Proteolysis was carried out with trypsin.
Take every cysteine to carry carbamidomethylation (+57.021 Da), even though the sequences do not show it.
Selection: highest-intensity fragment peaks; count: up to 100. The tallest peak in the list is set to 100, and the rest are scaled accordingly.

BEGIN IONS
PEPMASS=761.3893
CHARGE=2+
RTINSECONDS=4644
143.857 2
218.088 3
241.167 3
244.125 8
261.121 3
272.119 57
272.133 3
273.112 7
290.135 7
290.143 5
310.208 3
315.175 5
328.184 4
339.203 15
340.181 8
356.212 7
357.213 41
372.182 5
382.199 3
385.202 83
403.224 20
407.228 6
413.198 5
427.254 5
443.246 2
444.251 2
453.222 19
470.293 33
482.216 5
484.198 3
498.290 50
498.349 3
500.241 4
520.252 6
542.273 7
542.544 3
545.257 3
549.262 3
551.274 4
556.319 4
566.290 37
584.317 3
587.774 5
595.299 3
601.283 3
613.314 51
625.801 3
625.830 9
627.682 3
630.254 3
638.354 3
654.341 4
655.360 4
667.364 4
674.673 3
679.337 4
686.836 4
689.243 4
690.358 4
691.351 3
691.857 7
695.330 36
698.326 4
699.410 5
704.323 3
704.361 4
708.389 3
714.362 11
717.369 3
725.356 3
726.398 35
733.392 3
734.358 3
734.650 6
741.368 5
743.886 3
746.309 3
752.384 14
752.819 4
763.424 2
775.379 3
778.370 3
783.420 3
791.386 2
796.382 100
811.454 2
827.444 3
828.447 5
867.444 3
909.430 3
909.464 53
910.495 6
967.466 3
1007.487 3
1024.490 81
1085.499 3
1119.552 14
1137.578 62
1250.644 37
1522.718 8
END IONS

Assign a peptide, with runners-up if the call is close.
AAEILDLTEYLDR [99%]

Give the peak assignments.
[(244.13, "a3"), (272.12, "b3"), (272.13, "y2-H2O"), (273.11, "y2-NH3"), (290.14, "y2"), (357.21, "a4"), (385.20, "b4"), (403.22, "y3"), (427.25, "int AEIL"), (443.25, "int LDLT"), (470.29, "a5"), (498.29, "b5"), (549.26, "y4-NH3"), (566.29, "y4"), (595.30, "b6-H2O"), (613.31, "b6"), (625.83, "y10²⁺"), (690.36, "y11²⁺"), (695.33, "y5"), (708.39, "b7-H2O"), (726.40, "b7"), (752.38, "prec-H2O²⁺"), (778.37, "y6-H2O"), (796.38, "y6"), (827.44, "b8"), (909.46, "y7"), (1024.49, "y8"), (1119.55, "b10"), (1137.58, "y9"), (1250.64, "y10")]

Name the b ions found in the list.
b3, b4, b5, b6, b7, b8 and b10.

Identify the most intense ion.
What appears at m/z 796.382 is y6, namely the last 6 residues (TEYLDR), charge 1+.